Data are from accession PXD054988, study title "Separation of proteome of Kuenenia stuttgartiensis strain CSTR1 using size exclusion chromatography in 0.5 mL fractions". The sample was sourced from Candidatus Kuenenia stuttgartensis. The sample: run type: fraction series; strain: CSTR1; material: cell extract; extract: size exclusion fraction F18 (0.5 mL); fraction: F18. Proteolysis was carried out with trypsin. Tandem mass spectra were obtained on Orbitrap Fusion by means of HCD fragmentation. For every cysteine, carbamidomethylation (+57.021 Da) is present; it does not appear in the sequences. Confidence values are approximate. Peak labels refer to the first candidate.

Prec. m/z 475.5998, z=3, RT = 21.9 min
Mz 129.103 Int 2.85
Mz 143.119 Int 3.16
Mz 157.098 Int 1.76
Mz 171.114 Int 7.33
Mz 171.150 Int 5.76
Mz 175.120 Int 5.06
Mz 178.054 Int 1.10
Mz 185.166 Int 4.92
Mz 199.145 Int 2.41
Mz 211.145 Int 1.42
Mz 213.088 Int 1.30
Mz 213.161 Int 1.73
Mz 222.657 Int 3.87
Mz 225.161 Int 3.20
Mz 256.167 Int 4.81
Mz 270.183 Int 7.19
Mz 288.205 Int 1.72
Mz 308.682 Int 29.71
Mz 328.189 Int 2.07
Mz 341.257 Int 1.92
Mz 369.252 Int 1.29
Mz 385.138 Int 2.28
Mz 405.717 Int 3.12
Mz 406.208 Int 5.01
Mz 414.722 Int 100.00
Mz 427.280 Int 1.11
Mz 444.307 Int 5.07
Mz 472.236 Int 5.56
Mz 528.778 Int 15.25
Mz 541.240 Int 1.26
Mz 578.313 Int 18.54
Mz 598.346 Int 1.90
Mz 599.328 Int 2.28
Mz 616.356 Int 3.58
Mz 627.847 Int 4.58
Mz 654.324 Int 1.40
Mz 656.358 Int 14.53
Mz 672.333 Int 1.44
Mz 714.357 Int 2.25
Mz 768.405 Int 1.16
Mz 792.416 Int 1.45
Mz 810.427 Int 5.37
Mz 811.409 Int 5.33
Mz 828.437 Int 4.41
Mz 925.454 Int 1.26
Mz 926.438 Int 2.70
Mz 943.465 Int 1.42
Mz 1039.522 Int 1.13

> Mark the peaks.
175.12 -> y1, 288.21 -> y2, 444.31 -> y3, 222.66 -> y3++, 616.36 -> y5, 308.68 -> y5++, 828.44 -> y7, 414.72 -> y7++, 943.47 -> y8, 472.24 -> y8++, 528.78 -> y9++, 578.31 -> y10++, 627.85 -> y11++, 656.36 -> y12++, 171.11 -> b2, 270.18 -> b3, 369.25 -> b4, 427.28 -> y3-NH3, 598.35 -> y5-H2O, 599.33 -> y5-NH3, 714.36 -> y6-NH3, 810.43 -> y7-H2O, 811.41 -> y7-NH3, 405.72 -> y7-H2O++, 406.21 -> y7-NH3++, 925.45 -> y8-H2O, 926.44 -> y8-NH3, 1039.52 -> y9-NH3, 143.12 -> a2, 341.26 -> a4, 129.10 -> int. GV-CO, 157.10 -> int. GV, 171.15 -> int. VV-CO, 185.17 -> int. VI-CO, 199.15 -> int. VV, 213.09 -> int. DP, 213.16 -> int. VI, 256.17 -> int. GVV, 328.19 -> int. VID, 385.14 -> int. DPDG, 541.24 -> int. PDGDR, 654.32 -> int. PDGDRI

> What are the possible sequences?
LGVVIDPDGDRIR - very high